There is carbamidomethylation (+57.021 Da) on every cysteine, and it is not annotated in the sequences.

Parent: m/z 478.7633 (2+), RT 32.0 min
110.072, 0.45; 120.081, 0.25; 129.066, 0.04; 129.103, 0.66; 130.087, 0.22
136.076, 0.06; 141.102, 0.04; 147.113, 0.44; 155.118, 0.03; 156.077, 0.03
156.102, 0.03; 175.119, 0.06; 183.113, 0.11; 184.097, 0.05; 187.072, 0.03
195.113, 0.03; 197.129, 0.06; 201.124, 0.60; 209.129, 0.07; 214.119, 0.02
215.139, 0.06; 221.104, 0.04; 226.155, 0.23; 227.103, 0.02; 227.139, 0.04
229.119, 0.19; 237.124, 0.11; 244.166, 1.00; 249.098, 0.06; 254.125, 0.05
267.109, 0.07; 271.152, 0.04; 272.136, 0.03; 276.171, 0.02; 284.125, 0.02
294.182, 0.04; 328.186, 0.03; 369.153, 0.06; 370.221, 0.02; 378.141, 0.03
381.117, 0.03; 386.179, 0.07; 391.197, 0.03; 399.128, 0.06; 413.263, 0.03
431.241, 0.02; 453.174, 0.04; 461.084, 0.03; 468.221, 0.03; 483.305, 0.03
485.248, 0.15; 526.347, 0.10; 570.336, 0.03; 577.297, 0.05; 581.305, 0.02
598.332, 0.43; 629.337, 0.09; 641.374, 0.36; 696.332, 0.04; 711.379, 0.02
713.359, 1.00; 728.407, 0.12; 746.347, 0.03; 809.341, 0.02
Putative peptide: DLVNRDPK (0.95)
Mods: none
Elemental formula: C40H69N13O14
Theoretical neutral mass: 955.5087 Da
Precursor mass error: +3.5 ppm
Share of listed intensity explained: 67%
Precursor neutral mass: 955.512 Da
Peptide ends: one end was not made by the enzyme
Fragment assignments: b6 = 713.36 | y2 = 244.17 | y1-H2O = 129.10 | a2 = 201.12 | y1 = 147.11 | b5 = 598.33 | y2-H2O = 226.16 | y1-NH3 = 130.09 | b2 = 229.12 | int(VNRD) = 485.25 | y6 = 728.41 | y5 = 629.34 | int(NRD) = 386.18 | y2-NH3 = 227.14 | b6-NH3 = 696.33 | int(NR) = 271.15 | int(LVNR) = 483.31 | int(RD) = 272.14 | b3 = 328.19 | a5 = 570.34 | b5-NH3 = 581.31 | int(VN) = 214.12 | int(VNR) = 370.22 | y6-NH3 = 711.38

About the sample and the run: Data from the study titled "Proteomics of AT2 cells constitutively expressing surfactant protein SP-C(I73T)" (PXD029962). Species sampled: Mus musculus. Recorded for this sample: strain: C57BL/6J; material: isolated lung alveolar type 2 cells; genotype: wild type (WT/CreERT). Proteolytic enzyme: trypsin. Instrument used: Q Exactive HF. Fragmentation used: HCD.